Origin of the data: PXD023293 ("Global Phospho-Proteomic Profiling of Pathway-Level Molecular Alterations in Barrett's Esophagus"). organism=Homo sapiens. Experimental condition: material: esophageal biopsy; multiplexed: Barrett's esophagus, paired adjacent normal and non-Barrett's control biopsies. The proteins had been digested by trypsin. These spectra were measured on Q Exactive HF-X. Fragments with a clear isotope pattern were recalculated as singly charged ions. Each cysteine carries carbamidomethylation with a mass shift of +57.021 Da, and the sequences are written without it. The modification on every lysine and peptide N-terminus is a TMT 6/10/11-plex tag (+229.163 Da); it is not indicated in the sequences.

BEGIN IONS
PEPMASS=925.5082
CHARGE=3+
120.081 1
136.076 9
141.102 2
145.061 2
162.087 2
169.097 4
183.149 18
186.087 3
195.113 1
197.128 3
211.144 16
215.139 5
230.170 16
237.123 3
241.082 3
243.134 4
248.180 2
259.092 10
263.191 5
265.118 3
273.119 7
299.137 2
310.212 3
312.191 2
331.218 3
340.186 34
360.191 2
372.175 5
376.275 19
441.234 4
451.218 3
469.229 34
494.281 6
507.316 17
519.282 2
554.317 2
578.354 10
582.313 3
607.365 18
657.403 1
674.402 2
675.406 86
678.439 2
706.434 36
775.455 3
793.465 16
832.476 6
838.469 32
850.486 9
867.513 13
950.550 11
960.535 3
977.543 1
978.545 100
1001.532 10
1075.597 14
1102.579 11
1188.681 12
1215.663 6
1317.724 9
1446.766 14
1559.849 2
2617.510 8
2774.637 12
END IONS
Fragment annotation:
imm(Y): 136.076
PA-CO internal: 141.102
SG internal: 145.061
PA internal: 169.097
PL-CO internal: 183.149
GQ internal: 186.087
IT-H2O internal: 197.128
PL internal: 211.144
IT internal: 215.139
intact tag: 230.170
TY-CO internal: 237.123
EE-H2O internal: 241.082
LE internal: 243.134
EE internal: 259.092
TY internal: 265.118
SGQ internal: 273.119
b1: 331.218
PLE internal: 340.186
LEE internal: 372.175
y1: 376.275
PLEE internal: 469.229
b2: 494.281
y2: 507.316
y3: 578.354
PLEEI internal: 582.313
b3: 607.365
y4: 675.406
a4: 678.439
b4: 706.434
b5-H2O: 775.455
b5: 793.465
b6-H2O: 832.476
y5: 838.469
b6: 850.486
a7: 950.550
b7-H2O: 960.535
b7: 978.545
y6: 1001.532
b8: 1075.597
y7: 1102.579
b9: 1188.681
y8: 1215.663
b10: 1317.724
b11: 1446.766
b12: 1559.849
Top candidate: TYLVSGQPLEEIITYYPAMK - 99%
Monoisotopic mass: 2773.5018 Da | Mass error: +0.4 ppm | Intensity explained: 90% | Bonds covered: 19 of 19 | Taxon: Homo sapiens | Measured neutral mass: 2773.503 Da | Order taken from the database: none